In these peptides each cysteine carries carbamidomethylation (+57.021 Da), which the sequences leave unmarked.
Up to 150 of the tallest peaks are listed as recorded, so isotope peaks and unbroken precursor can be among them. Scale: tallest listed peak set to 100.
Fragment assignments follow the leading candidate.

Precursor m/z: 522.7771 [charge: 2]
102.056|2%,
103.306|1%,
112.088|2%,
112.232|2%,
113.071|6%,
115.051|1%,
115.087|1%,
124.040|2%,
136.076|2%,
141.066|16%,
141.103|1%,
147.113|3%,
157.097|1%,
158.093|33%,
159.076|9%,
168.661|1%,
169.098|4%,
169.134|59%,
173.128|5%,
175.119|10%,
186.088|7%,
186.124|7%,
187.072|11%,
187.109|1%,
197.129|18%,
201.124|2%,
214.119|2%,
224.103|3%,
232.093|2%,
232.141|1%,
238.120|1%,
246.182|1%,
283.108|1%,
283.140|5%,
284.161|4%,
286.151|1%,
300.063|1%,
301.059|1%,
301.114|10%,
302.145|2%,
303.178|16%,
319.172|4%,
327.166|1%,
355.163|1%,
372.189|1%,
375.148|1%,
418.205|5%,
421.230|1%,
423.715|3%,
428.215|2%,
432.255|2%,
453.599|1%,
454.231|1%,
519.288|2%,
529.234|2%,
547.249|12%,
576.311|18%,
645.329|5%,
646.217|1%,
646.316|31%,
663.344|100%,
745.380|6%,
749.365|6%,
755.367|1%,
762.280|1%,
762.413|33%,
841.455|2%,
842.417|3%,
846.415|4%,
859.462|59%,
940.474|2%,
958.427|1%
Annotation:
- y1, 175.119
- y3, 319.172
- y4, 432.255
- y5, 519.288
- y6, 576.311
- y7, 663.344
- y8, 762.413
- y9, 859.462
- b2, 186.088
- b3, 283.140
- y3-NH3, 302.145
- y7-H2O, 645.329
- y7-NH3, 646.316
- y8-NH3, 745.380
- y9-H2O, 841.455
- y9-H2O^2, 421.230
- a2, 158.093
- AP-CO internal, 141.103
- AP internal, 169.098
- PV-CO internal, 169.134
- SI-CO internal, 173.128
- VS internal, 187.109
- PV internal, 197.129
- SI internal, 201.124
- SGS internal, 232.093
- PVS internal, 284.161
- PVSGS internal, 428.215
- immonium R-NH3, 112.088
Best hit: NAPVSGSIGSR
Probability correct: 0.99
PTMs: none | Chemical formula: C42H73N15O16 | Matched intensity: 74% | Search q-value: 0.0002 | Protein: Oligopeptide ABC transporter permease (TPE_2091, S5ZW66) | Observed mass: 1043.540 Da | Order not fixed by the main ion series: N1-A2, G9-S10
Probable second peptide in the scan: GENVVEDAGR, 2+, precursor 523.25. Ions: b2 187.072, y2 232.141, b3 301.114, y3 303.178, y4 418.205, y5 547.249

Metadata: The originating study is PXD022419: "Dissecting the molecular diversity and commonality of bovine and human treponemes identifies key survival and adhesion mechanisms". Sample details: organism: Treponema pedis; material: cell pellet. Proteins were digested with trypsin. These spectra were measured on Q Exactive.